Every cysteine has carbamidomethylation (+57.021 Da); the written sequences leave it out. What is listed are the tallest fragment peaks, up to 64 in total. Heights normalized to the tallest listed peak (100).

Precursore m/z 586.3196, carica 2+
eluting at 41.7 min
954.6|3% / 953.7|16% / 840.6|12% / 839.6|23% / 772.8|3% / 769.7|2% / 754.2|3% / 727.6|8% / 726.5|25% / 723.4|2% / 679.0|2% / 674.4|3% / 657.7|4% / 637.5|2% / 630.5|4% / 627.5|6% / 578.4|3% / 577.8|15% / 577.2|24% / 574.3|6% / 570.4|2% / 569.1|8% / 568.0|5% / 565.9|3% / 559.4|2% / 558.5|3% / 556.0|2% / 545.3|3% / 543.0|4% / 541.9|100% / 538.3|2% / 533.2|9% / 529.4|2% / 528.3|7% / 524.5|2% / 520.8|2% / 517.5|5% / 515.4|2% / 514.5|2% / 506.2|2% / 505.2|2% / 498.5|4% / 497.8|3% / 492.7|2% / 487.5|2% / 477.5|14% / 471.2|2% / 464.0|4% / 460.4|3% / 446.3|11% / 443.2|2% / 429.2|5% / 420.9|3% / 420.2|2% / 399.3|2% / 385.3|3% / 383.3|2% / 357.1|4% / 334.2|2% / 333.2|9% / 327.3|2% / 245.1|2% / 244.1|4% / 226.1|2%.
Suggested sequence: RLEVEVLNEA (firm, 99%)
PTMs: none
Monoisotopic mass: 1170.6245 Da
Bond coverage: 7 of 9
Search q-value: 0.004
Organism: Acanthamoeba castellanii
Measured neutral mass: 1170.625 Da
Cleavage: one end was not made by the enzyme
Order not fixed by the main ion series: R1-E3
Labelled peaks: 333.2 [y3+], 399.3 [b3+], 429.2 [y4-NH3+], 446.3 [y4+], 477.5 [b8++], 498.5 [b4+], 541.9 [b9++], 545.3 [y5+], 627.5 [b5+], 674.4 [y6+], 726.5 [b6+], 727.6 [b6+ M+1], 839.6 [b7+], 840.6 [b7+ M+1], 953.7 [b8+], 954.6 [b8+ M+1]

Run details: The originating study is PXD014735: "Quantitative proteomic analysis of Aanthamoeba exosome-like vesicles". Species sampled: Acanthamoeba castellanii. Sample details: strain: ATCC 30010; material: extracellular vesicles from culture supernatant; medium: PYG medium (proteose peptone yeast extract glucose); extract: exosome-like vesicle protein, trypsin digest, desalted. The proteins had been digested by trypsin. Instrument = LTQ Orbitrap; fragmentation = CID. Fragments were measured at unit resolution, so match them within 0.5 m/z.